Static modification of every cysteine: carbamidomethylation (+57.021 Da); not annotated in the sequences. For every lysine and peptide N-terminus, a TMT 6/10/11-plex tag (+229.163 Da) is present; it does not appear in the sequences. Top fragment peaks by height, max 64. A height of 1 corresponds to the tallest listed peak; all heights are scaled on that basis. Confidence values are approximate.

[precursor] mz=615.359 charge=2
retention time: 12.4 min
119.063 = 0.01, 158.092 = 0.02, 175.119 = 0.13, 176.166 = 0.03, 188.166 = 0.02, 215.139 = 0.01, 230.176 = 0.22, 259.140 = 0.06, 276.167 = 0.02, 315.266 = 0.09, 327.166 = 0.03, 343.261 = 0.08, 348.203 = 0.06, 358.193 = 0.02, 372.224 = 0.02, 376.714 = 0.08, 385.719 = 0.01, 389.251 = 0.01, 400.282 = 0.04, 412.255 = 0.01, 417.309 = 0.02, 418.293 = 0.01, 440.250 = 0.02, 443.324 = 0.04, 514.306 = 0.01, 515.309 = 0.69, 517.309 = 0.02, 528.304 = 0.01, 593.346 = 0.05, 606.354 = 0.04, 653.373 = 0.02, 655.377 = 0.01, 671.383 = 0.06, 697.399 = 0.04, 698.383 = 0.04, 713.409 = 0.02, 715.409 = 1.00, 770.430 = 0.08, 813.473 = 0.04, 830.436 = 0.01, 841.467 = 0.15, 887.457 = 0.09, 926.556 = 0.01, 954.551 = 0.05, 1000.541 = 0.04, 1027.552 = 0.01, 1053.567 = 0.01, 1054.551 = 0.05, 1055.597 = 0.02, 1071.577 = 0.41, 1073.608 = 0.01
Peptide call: IGDPTGALTR (secure, 99%)
Elemental formula: C50[13C]4H93N14[15N]O17
Monoisotopic mass: 1228.6978 Da
Backbone bonds with an ion: 8 of 9
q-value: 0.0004
Protein: Alkyl hydroperoxide reductase C (ahpC, P0AE10)
Order taken from the database: P4-T5
Annotated peaks:
m/z 158.092: y1-NH3+
m/z 175.119: y1+
m/z 215.139: int LT
m/z 259.140: y2-NH3+
m/z 276.167: y2+
m/z 315.266: a1+
m/z 327.166: int PTGA
m/z 343.261: b1+
m/z 372.224: y3-NH3+
m/z 389.251: y3+
m/z 400.282: b2+
m/z 440.250: int PTGAL
m/z 515.309: b3+
m/z 517.309: y5+
m/z 606.354: prec-H2O++
m/z 697.399: y7-H2O+
m/z 698.383: y7-NH3+
m/z 713.409: b5+
m/z 715.409: y7+
m/z 770.430: b6+
m/z 813.473: a7+
m/z 830.436: y8+
m/z 841.467: b7+
m/z 887.457: y9+
m/z 926.556: a8+
m/z 954.551: b8+
m/z 1055.597: b9+

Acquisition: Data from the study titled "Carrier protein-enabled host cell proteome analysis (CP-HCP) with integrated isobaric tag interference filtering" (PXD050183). Organism: Escherichia coli. Conditions of this sample: strain: DH5-alpha; material: cell lysate digest; medium: LB broth. The protein sample was treated with trypsin for digestion. Precursors were fragmented using HCD; instrument: Orbitrap Fusion.